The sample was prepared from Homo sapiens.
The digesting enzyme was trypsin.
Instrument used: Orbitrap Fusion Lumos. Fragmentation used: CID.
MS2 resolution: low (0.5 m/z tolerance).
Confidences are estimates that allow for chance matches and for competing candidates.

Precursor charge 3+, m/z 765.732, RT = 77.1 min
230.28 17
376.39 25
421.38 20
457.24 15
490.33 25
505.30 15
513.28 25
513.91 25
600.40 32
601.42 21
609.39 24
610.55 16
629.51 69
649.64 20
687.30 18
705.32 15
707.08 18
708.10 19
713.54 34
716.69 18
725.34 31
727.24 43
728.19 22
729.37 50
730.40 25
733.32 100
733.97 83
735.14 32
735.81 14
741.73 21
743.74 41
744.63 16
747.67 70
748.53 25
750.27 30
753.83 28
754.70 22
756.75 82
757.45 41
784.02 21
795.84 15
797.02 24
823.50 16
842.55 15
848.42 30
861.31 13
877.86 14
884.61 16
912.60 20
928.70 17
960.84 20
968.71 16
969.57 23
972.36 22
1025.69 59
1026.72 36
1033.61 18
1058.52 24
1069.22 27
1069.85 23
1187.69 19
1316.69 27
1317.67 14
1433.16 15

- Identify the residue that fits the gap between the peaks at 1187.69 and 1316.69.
  For a gap of 129.00, the match is glutamate (E), with residue mass 129.04.

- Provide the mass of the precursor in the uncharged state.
  2294.174 Da, calculated as (m/z − 1.00728) × 3.

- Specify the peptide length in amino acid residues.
  Number of residues: 15.

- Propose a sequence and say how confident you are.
  * [TMT6plex]-TIEEQLDEEHLESHK[TMT6plex] [99%]

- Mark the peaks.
  y1 (376.39); y6^2 (490.33); y2 (513.28); y3 (600.40); b10^2 (727.24); y4 (729.37); y4 M+1 (730.40); y10^2 (733.32); b11^2 (784.02); y5 (842.55); b12^2 (848.42); b14^2 (960.84); b7 (1058.52); b8 (1187.69); b9 (1316.69); b9 M+1 (1317.67)

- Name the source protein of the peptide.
  PALM2-AKAP2 fusion protein (PALM2AKAP2, Q9Y2D5), residues 480 to 494.

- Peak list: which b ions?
  b7, b8, b9, b10, b11, b12 and b14.

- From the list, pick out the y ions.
  y1, y2, y3, y4, y5, y6 and y10.